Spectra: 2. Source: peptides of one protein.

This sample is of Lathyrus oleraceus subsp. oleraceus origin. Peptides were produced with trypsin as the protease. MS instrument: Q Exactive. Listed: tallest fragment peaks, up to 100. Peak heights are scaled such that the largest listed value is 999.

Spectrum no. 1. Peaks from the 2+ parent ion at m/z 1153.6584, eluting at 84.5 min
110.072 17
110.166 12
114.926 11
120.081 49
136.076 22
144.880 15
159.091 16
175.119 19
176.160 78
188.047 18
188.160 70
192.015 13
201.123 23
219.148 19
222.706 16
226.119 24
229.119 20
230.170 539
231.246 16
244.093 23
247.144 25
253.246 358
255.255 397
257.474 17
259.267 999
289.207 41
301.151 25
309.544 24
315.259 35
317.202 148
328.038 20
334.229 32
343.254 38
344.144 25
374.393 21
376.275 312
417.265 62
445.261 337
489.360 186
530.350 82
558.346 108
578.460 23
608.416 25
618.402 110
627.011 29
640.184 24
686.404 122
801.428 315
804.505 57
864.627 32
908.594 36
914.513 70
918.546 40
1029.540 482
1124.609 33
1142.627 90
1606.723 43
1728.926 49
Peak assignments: 120.081 Imm-F; 201.123 internal-DL-CO; 219.148 internal-FV-CO; 229.119 internal-DL; 230.170 whole tag; 244.093 internal-QD; 247.144 internal-FV; 289.207 a1; 301.151 internal-VNS; 317.202 b1; 344.144 internal-DLD; 376.275 y1; 417.265 a2; 445.261 b2; 489.360 y2; 530.350 a3; 558.346 b3; 618.402 y3; 686.404 b4; 801.428 b5; 804.505 y5; 914.513 b6; 918.546 y6; 1029.540 b7; 1124.609 b8-H2O; 1142.627 b8
Proposed peptide: [TMT6plex]-SQLQDLDIFVNSVEIK[TMT6plex], probability 99%

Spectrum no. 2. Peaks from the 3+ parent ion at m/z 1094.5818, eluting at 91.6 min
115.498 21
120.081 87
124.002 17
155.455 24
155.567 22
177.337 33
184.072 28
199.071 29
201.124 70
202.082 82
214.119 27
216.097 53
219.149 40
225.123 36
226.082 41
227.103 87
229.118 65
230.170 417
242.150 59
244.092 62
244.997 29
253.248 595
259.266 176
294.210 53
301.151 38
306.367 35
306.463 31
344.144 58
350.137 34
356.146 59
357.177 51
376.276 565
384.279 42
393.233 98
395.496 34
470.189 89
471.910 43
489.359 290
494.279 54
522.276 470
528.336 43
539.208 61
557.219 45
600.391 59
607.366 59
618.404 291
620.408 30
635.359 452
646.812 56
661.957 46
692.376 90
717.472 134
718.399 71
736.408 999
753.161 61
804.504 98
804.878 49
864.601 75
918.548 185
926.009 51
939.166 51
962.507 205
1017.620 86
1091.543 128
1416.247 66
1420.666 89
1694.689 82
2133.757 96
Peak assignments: 120.081 Imm-F; 184.072 internal-NS-H2O; 201.124 internal-DL-CO; 202.082 internal-NS; 214.119 internal-VN; 216.097 internal-SQ; 226.082 internal-EN-H2O; 227.103 internal-PE; 229.118 internal-DL; 230.170 whole tag; 242.150 internal-QL; 244.092 internal-EN; 301.151 internal-VNS; 344.144 internal-DLD; 356.146 internal-PEE; 357.177 internal-LQD; 376.276 y1; 393.233 b1; 470.189 internal-PEEN; 489.359 y2; 494.279 a2; 522.276 b2; 557.219 internal-PEENS; 600.391 y3-H2O; 607.366 a3; 618.404 y3; 635.359 b3; 717.472 y4; 718.399 b4-H2O; 736.408 b4; 804.504 y5; 918.548 y6; 962.507 b6; 1017.620 y7; 1091.543 b7; 1420.666 b10
Proposed peptide: [TMT6plex]-YEITPEENSQLQDLDIFVNSVEIK[TMT6plex], probability 99%

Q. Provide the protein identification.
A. Cupin type-1 domain-containing protein (KIW84_056028, A0A9D4X1R0, Pisum sativum).

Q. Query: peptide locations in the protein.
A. YEITPEENSQLQDLDIFVNSVEIK (271-294), SQLQDLDIFVNSVEIK (279-294).

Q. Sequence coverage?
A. covered=24; length=463 residues; coverage=5%